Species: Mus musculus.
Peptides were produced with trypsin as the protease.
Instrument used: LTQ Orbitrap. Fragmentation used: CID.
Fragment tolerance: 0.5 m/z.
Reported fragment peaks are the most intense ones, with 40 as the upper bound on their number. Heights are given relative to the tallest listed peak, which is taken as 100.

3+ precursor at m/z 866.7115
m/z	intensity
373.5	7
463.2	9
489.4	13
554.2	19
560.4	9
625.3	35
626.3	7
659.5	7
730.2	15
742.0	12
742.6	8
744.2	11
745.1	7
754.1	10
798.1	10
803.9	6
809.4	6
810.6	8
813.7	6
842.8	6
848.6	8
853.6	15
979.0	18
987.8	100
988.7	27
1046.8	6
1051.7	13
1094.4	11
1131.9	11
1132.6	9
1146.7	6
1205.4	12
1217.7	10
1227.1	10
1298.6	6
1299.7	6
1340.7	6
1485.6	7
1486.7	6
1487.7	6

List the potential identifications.
  (+42.01)-M(+15.99)M(+15.99)C(+57.02)GAPSATMPATAETQEVADQVK	confident

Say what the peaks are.
489.4 [y(4)], 554.2 [b(4)], 560.4 [y(5)], 625.3 [b(5)], 626.3 [b(5) 13C], 659.5 [y(6)], 744.2 [y(14)++], 809.4 [b(7)], 987.8 [y(19)++], 1051.7 [y(21)++], 1094.4 [b(10)-H2O], 1131.9 [y(22)++], 1146.7 [y(10)], 1205.4 [y(23)++], 1217.7 [y(11)]